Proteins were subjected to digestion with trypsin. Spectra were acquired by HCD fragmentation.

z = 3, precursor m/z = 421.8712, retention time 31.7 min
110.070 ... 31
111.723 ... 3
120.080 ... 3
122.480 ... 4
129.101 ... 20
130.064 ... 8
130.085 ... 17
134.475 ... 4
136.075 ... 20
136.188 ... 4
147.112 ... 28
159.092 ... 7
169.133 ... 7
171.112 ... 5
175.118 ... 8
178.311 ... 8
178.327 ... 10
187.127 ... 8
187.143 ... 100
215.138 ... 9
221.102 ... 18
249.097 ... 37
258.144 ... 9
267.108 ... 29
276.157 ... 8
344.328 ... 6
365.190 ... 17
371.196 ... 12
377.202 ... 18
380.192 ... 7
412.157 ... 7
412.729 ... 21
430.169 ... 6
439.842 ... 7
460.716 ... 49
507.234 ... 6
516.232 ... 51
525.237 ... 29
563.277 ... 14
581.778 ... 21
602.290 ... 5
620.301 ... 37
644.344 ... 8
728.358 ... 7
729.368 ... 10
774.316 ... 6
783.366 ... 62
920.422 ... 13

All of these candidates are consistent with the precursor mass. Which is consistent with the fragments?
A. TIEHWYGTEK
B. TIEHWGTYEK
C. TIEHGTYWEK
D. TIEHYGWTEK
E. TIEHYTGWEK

Answer D: TIEHYGWTEK. Match counts for b and y ions: 9 for A, 8 for B, 8 for C, 11 for D and 9 for E.

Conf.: confident
Annotated peaks:
mz,ion
147.112,y1
276.157,y2
377.202,y3
563.277,y4
620.301,y5
783.366,y6
920.422,y7
460.716,y7^2
525.237,y8^2
581.778,y9^2
215.138,b2
129.101,y1-H2O
130.085,y1-NH3
258.144,y2-H2O
602.290,y5-H2O
516.232,y8-H2O^2
187.143,a2
249.097,int(EH-H2O)
267.108,int(EH)
380.192,int(IEH)
412.157,int(EHY-H2O)
430.169,int(EHY)
110.070,imm H
136.075,imm Y
159.092,imm W